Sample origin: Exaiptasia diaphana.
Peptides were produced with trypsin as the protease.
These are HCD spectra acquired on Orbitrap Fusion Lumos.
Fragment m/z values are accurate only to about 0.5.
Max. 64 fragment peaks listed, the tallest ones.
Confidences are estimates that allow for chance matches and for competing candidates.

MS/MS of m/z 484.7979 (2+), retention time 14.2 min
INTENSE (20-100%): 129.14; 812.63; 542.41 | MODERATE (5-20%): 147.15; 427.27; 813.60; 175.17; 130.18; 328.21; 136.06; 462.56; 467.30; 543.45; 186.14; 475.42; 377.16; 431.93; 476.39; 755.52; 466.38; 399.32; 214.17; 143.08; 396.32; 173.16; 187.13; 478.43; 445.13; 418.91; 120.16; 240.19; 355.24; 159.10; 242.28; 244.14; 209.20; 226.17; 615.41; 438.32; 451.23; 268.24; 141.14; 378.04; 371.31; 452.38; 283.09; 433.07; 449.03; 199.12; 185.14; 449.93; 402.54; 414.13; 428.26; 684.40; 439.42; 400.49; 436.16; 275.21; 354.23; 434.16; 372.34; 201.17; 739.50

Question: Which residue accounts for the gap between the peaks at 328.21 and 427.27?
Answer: The match is valine (V): gap 99.06, residue mass 99.07.

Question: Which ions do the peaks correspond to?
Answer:
| m/z | ion |
|---|---|
| 129.14 | a(1) |
| 147.15 | y(1) |
| 186.14 | a(2) |
| 214.17 | b(2) |
| 275.21 | y(2) |
| 328.21 | b(3) |
| 371.31 | y(3)-NH3 |
| 399.32 | a(4) |
| 427.27 | b(4) |
| 542.41 | y(5) |
| 543.45 | y(5) 13C |
| 755.52 | y(7) |
| 812.63 | y(8) |
| 813.60 | y(8) 13C |

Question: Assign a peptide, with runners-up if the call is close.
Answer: (cam)-VGNVPGIKK
Match confidence: high, 90%

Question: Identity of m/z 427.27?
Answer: The ion observed at m/z 427.27 is b(4). It represents the first 4 residues (VGNV), charge 1+.

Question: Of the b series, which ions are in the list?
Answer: b2, b3 and b4.

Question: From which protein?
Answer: glutathione transferase (A0A913XB66), residues 188 to 196; number of other genes with the same peptide: 1.

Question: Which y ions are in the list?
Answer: y1, y2, y5, y7 and y8.